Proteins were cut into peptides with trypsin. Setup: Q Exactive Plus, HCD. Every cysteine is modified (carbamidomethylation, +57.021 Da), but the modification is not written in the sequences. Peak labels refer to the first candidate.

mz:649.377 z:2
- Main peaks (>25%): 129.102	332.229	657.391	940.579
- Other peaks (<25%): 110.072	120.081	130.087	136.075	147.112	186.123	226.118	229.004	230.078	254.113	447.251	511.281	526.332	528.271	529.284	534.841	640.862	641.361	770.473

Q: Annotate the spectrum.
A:
129.102 → y1-18
130.087 → y1-17
147.112 → y1
186.123 → internal-KG
230.078 → b2
332.229 → y3
447.251 → y4
526.332 → y10-17(2+)
528.271 → b5
534.841 → y10(2+)
640.862 → p-17(2+)
641.361 → b6
657.391 → y6
770.473 → y7
940.579 → y9

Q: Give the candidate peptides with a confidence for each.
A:
  NDKGLLPLDGKK [very high, 99%]

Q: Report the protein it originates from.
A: beta-glucosidase (CCNA_03149, A0A0H3CBJ4), residues 452 to 463.